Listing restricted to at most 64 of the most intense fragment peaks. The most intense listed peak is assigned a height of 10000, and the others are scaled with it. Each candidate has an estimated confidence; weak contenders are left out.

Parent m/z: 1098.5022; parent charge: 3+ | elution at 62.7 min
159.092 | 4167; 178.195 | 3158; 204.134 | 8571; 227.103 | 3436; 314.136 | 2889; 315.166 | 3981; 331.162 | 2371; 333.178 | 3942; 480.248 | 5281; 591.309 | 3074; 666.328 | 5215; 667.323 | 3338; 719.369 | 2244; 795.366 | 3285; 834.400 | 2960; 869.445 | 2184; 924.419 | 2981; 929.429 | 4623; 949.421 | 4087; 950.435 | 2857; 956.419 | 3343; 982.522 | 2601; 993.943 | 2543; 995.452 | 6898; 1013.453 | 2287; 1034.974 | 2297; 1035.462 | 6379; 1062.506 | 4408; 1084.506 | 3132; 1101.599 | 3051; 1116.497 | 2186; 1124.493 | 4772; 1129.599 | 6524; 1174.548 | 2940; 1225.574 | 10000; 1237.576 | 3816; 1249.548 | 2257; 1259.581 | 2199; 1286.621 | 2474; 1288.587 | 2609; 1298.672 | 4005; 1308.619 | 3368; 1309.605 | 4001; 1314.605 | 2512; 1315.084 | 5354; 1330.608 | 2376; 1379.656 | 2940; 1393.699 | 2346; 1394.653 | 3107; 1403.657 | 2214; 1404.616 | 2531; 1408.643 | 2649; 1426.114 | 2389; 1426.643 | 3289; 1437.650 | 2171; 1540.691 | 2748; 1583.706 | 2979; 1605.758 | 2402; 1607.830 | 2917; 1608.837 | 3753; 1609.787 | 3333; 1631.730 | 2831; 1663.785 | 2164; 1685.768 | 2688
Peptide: unidentified

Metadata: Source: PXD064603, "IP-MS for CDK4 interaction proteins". The sample was sourced from Homo sapiens. Sample conditions: strain: HEK-293T; material: cells; genotype: Flag empty vector; treatment: anti-Flag immunoprecipitation; time: 48 h after transfection; extract: Flag M2-agarose pull-down, SDS-PAGE. Enzymatic digestion was performed using trypsin. Fragmentation was carried out by HCD, with Orbitrap Fusion Lumos as the instrument.